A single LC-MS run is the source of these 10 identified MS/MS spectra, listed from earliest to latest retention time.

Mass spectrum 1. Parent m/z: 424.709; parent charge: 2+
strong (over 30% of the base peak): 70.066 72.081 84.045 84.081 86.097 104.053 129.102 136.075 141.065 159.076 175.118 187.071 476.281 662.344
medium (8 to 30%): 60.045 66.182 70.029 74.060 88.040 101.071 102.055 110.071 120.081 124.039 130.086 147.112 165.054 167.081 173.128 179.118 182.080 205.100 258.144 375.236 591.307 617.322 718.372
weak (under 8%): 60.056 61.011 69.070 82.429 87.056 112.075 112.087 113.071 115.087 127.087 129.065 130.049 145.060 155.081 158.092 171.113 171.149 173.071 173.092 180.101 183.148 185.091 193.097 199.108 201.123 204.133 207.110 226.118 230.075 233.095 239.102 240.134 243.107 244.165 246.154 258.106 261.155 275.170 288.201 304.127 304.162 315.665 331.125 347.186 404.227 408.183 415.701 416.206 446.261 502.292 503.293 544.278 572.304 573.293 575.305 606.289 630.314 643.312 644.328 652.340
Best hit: GEADTSLR
Probability correct: 99%
Modified residues: none | Bonds covered: 6 of 7 | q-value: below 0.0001 | Protein's organism: Saccharomyces cerevisiae
Fragment ions: 175.118 = y1; 288.201 = y2; 375.236 = y3; 476.281 = y4; 591.307 = y5; 662.344 = y6; 187.071 = b2; 258.106 = b3; 158.092 = y1-NH3; 573.293 = y5-H2O; 644.328 = y6-H2O; 159.076 = a2; 415.701 = p-H2O^2; 60.045 = imm S; 74.060 = imm T; 84.045 = imm E-H2O; 86.097 = imm L/I; 88.040 = imm D; 102.055 = imm E; 112.087 = imm R-NH3

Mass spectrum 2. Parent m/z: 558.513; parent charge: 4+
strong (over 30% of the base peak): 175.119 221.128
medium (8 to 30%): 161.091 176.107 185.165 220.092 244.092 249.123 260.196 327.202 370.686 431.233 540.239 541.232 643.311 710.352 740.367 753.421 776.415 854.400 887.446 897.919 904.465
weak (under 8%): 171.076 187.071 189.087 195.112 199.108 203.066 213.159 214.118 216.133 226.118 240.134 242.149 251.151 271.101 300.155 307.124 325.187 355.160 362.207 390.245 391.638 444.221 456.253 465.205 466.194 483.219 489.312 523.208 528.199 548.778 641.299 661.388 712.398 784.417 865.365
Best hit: TFTSSSSNHEREDTYVSKR
Probability correct: 90%
Modified residues: none | Bonds covered: 8 of 18 | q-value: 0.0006 | Protein's organism: Saccharomyces cerevisiae
Fragment ions: 175.119 = y1; 390.245 = y3; 489.312 = y4; 753.421 = y6; 710.352 = y11^2; 854.400 = y14^2; 897.919 = y15^2; 249.123 = b2; 466.194 = b9-H2O^2; 221.128 = a2

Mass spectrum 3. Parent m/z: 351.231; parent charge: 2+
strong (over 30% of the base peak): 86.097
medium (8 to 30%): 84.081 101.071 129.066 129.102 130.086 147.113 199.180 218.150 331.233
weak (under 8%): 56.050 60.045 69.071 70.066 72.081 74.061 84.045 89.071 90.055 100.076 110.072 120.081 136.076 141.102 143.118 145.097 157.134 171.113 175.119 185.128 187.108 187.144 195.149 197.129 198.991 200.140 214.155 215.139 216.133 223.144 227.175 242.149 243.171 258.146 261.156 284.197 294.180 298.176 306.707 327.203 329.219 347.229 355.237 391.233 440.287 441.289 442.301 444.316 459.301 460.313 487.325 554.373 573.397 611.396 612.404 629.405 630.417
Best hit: AGIISIK
Probability correct: 99%
Modified residues: none | Bonds covered: 5 of 6 | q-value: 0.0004 | Protein's organism: Saccharomyces cerevisiae
Fragment ions: 147.113 = y1; 347.229 = y3; 460.313 = y4; 573.397 = y5; 630.417 = y6; 129.066 = b2; 242.149 = b3; 355.237 = b4; 129.102 = y1-H2O; 130.086 = y1-NH3; 243.171 = y2-NH3; 329.219 = y3-H2O; 442.301 = y4-H2O; 612.404 = y6-H2O; 306.707 = y6-H2O^2; 101.071 = a2; 214.155 = a3; 143.118 = internal-GI-CO; 171.113 = internal-GI; 199.180 = internal-II-CO; 227.175 = internal-II; 284.197 = internal-GII; 60.045 = imm S; 84.081 = imm K-NH3; 86.097 = imm L/I

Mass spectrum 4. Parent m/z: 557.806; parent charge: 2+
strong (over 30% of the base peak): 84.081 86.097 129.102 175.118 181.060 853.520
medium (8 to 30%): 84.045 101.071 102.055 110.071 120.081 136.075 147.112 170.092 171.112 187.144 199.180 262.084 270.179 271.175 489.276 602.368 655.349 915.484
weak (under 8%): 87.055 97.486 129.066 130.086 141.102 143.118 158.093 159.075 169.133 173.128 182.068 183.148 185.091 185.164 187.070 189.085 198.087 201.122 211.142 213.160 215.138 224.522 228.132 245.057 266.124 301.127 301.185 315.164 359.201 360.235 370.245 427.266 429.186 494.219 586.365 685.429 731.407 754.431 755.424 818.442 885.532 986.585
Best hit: NM(+15.99)PAVQVALR
Probability correct: 90%
Modified residues: oxidation on M2 | Bonds covered: 4 of 9 | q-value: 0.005 | Protein's organism: Saccharomyces cerevisiae
Fragment ions: 175.118 = y1; 586.365 = y5; 685.429 = y6; 853.520 = y8; 427.266 = y8^2; 262.084 = b2; 158.093 = y1-NH3; 271.175 = y2-NH3; 198.087 = b2-CH4SO; 245.057 = b2-NH3; 87.055 = a1; 84.045 = imm Q-NH3; 86.097 = imm L/I; 101.071 = imm Q

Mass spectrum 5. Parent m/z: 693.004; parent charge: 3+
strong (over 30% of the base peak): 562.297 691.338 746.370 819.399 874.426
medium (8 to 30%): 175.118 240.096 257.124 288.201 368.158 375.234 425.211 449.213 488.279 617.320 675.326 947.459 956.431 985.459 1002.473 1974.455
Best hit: RYELEQQQQQEEAELR
Probability correct: 99%
Modified residues: none | Bonds covered: 12 of 15 | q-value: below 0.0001 | Protein's organism: Saccharomyces cerevisiae
Fragment ions: 175.118 = y1; 288.201 = y2; 488.279 = y4; 617.320 = y5; 746.370 = y6; 874.426 = y7; 1002.473 = y8; 449.213 = b3; 562.297 = b4; 691.338 = b5; 819.399 = b6; 947.459 = b7; 985.459 = y8-NH3; 257.124 = internal-QQ

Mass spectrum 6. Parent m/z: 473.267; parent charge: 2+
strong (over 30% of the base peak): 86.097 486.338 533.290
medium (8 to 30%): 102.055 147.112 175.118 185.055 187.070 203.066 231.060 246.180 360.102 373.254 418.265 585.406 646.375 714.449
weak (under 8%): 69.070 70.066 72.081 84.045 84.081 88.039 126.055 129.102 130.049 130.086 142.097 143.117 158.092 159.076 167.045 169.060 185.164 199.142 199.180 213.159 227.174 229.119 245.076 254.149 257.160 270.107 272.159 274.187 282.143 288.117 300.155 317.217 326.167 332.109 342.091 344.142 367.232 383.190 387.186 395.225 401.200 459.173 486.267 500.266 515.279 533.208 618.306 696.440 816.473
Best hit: EGLIDTAVK
Probability correct: 99%
Modified residues: none | Bonds covered: 8 of 8 | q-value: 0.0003
Fragment ions: 147.112 = y1; 246.180 = y2; 317.217 = y3; 418.265 = y4; 533.290 = y5; 646.375 = y6; 816.473 = y8; 187.070 = b2; 300.155 = b3; 129.102 = y1-H2O; 130.086 = y1-NH3; 515.279 = y5-H2O; 169.060 = b2-H2O; 282.143 = b3-H2O; 395.225 = b4-H2O; 102.055 = a1; 159.076 = a2; 272.159 = a3; 199.180 = internal-LI-CO; 227.174 = internal-LI; 229.119 = internal-ID; 270.107 = internal-DTA-H2O; 288.117 = internal-DTA; 387.186 = internal-DTAV; 401.200 = internal-IDTA; 72.081 = imm V; 84.045 = imm E-H2O; 84.081 = imm K-NH3; 86.097 = imm L/I; 88.039 = imm D

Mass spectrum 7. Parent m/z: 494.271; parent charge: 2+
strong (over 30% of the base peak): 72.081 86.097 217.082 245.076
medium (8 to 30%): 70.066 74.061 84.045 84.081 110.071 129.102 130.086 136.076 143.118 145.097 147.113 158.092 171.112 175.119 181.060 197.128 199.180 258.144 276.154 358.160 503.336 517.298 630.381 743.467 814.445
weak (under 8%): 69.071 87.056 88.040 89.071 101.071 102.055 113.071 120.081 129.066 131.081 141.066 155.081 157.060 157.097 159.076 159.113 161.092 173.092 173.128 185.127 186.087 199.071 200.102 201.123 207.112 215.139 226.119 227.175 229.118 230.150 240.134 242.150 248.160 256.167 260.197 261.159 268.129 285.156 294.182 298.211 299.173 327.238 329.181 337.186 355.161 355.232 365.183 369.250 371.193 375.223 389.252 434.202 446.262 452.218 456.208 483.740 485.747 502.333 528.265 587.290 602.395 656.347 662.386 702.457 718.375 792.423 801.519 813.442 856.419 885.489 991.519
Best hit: DELIAAVEK
Probability correct: 99%
Modified residues: none | Bonds covered: 7 of 8 | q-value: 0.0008 | Protein's organism: Saccharomyces cerevisiae
Fragment ions: 147.113 = y1; 276.154 = y2; 375.223 = y3; 446.262 = y4; 517.298 = y5; 630.381 = y6; 743.467 = y7; 245.076 = b2; 358.160 = b3; 129.102 = y1-H2O; 130.086 = y1-NH3; 258.144 = y2-H2O; 88.040 = a1; 217.082 = a2; 143.118 = internal-AV-CO; 171.112 = internal-AV; 185.127 = internal-IA; 199.180 = internal-LI-CO; 201.123 = internal-VE-CO; 227.175 = internal-LI; 229.118 = internal-VE; 242.150 = internal-AAV; 256.167 = internal-IAA; 298.211 = internal-LIA; 355.232 = internal-IAAV; 369.250 = internal-LIAA; 371.193 = internal-AAVE; 72.081 = imm V; 84.045 = imm E-H2O; 84.081 = imm K-NH3; 86.097 = imm L/I; 102.055 = imm E

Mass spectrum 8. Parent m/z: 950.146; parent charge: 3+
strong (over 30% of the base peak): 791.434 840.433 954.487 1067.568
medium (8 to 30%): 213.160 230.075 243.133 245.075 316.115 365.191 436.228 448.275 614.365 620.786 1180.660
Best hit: LHNALSGFNGNDIDEAILYSQQSLTK
Probability correct: 90%
Modified residues: none | Bonds covered: 7 of 25 | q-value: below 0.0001 | Protein's organism: Saccharomyces cerevisiae
Fragment ions: 448.275 = y4; 1067.568 = y9; 1180.660 = y10; 365.191 = b3; 436.228 = b4; 840.433 = b8; 620.786 = b12^2; 230.075 = internal-ND; 245.075 = internal-DE; 316.115 = internal-DEA

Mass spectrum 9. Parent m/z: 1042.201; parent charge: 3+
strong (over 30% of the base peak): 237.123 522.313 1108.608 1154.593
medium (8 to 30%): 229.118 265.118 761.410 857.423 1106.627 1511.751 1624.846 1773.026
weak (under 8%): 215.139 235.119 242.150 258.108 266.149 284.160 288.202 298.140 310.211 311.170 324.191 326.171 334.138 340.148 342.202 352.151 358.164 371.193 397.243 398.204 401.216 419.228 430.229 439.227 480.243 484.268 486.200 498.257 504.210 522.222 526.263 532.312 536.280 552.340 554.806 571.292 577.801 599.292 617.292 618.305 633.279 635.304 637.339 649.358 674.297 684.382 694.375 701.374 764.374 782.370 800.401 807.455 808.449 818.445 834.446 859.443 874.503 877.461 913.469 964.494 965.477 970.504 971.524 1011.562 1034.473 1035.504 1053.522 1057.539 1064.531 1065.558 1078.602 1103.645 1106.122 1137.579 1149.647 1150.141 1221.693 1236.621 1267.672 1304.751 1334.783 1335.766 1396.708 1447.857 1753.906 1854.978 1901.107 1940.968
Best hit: TYSSTIFLSAISTQLDEIPSIGYDPHLR
Probability correct: 99%
Modified residues: none | Bonds covered: 17 of 27 | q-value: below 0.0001 | Protein's organism: Saccharomyces cerevisiae
Fragment ions: 288.202 = y2; 522.313 = y4; 637.339 = y5; 800.401 = y6; 857.423 = y7; 970.504 = y8; 1057.539 = y9; 1154.593 = y10; 577.801 = y10^2; 1267.672 = y11; 1396.708 = y12; 1511.751 = y13; 1624.846 = y14; 1940.968 = y17; 1236.621 = y22^2; 265.118 = b2; 352.151 = b3; 913.469 = b8; 1137.579 = y10-NH3; 334.138 = b3-H2O; 522.222 = b5-H2O; 635.304 = b6-H2O; 782.370 = b7-H2O; 1053.522 = b10-H2O; 237.123 = a2; 215.139 = internal-TI; 235.119 = internal-PH; 242.150 = internal-QL; 419.228 = internal-FLSA; 430.229 = internal-ISTQ
Probably mixed in: EVLSSPVLSPNVQPLDILIPHLPSTSLTR (3+, m/z 1041.59): 229.118 = b2; 342.202 = b3; 761.410 = y7; 874.503 = y8; 1011.562 = y9; 1108.608 = y10; 1221.693 = y11; 1334.783 = y12; 1447.857 = y13; 1773.026 = y16

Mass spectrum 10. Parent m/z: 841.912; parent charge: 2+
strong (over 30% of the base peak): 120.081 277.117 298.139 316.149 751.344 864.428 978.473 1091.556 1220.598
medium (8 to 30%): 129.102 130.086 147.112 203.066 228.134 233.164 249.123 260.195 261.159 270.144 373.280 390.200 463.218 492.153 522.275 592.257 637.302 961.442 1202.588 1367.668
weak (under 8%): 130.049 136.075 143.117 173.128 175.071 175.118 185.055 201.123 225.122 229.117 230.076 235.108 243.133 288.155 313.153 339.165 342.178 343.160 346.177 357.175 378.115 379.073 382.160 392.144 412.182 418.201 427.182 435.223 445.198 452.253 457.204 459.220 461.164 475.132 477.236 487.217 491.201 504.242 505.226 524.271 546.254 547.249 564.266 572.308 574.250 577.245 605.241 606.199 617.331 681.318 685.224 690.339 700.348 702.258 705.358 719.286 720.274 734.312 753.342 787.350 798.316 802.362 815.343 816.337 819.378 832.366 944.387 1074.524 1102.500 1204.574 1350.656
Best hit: DSLFELNLNDC(+45.99)LLK
Probability correct: 99%
Modified residues: methylthio (MMTS) blocking on C11 | Bonds covered: 12 of 13 | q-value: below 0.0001 | Protein's organism: Saccharomyces cerevisiae
Fragment ions: 147.112 = y1; 260.195 = y2; 373.280 = y3; 522.275 = y4; 637.302 = y5; 751.344 = y6; 864.428 = y7; 978.473 = y8; 1091.556 = y9; 1220.598 = y10; 1367.668 = y11; 203.066 = b2; 316.149 = b3; 463.218 = b4; 592.257 = b5; 819.378 = b7; 129.102 = y1-H2O; 130.086 = y1-NH3; 734.312 = y6-NH3; 961.442 = y8-NH3; 1074.524 = y9-NH3; 1202.588 = y10-H2O; 185.055 = b2-H2O; 298.139 = b3-H2O; 574.250 = b5-H2O; 802.362 = b7-NH3; 175.071 = a2; 288.155 = a3; 435.223 = a4; 564.266 = a5; 173.128 = internal-SL-CO; 201.123 = internal-SL; 225.122 = internal-EL-H2O; 228.134 = internal-LN; 230.076 = internal-ND; 233.164 = internal-LF-CO; 243.133 = internal-EL; 249.123 = internal-FE-CO; 261.159 = internal-LF; 277.117 = internal-FE; 339.165 = internal-ELN-H2O; 342.178 = internal-NLN; 343.160 = internal-LND; 357.175 = internal-ELN; 378.115 = internal-DC(+45.99)L; 379.073 = internal-NDC(+45.99); 390.200 = internal-LFE; 457.204 = internal-NLND; 477.236 = internal-SLFE; 491.201 = internal-DC(+45.99)LL; 492.153 = internal-LNDC(+45.99); 504.242 = internal-FELN; 120.081 = imm F

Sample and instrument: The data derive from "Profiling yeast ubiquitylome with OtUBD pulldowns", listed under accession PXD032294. Sample: Saccharomyces cerevisiae. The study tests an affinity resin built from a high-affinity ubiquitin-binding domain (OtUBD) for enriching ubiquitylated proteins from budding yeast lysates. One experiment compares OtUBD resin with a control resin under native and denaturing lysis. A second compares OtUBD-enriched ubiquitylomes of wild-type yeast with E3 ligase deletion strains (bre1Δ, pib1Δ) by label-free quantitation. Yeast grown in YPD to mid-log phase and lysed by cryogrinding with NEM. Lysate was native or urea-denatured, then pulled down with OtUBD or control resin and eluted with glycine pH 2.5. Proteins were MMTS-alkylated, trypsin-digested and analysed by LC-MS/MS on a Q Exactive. Sample conditions: material: whole cell lysate, affinity pulldown eluate; medium: YPD; time: mid-exponential phase. Cleaved with trypsin. The instrument used was Q Exactive.